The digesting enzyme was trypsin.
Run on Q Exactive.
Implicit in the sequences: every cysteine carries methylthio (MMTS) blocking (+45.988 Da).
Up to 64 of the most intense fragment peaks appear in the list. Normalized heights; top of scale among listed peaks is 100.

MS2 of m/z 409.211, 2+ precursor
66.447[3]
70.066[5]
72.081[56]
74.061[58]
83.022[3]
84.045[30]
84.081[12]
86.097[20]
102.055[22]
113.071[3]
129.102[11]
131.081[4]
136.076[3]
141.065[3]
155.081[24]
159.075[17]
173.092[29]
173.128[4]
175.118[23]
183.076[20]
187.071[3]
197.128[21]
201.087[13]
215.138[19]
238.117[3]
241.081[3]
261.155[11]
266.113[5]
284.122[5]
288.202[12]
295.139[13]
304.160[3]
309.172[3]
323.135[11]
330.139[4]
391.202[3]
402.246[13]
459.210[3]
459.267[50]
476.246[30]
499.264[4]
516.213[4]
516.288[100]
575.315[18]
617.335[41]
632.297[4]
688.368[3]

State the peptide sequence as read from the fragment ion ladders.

At charge 2+, a precursor m/z of 409.211 gives a neutral mass of 816.407 Da.

We read the y series from the C-terminus, starting from water plus a proton (19.018):
y1 175.118: +156.100 = R
y2 288.202: +113.084 = L/I
y3 402.246: +114.044 = N
y4 459.267: +57.021 = G
y5 516.288: +57.021 = G
y6 617.335: +101.047 = T
y7 688.368: +71.033 = A
From the end of the y ladder to the whole peptide (MH+): 129.05 = E

The match is the peptide EATGGNLR. Its calculated mass is 816.409 Da. Caveat: nothing in these steps tells L from I.

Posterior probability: 99%
Annotation: 74.06 [T immonium]; 84.05 [E-H2O immonium]; 86.10 [L/I immonium]; 102.06 [a1]; 131.08 [int(TG-CO)]; 141.07 [int(TG-H2O)]; 159.08 [int(TG)]; 173.09 [a2]; 175.12 [y1]; 183.08 [b2-H2O]; 201.09 [b2]; 284.12 [b3-H2O]; 288.20 [y2]; 309.17 [y6(2+)]; 330.14 [int(TGGN)]; 402.25 [y3]; 459.27 [y4]; 499.26 [y5-NH3]; 516.29 [y5]; 617.34 [y6]; 688.37 [y7]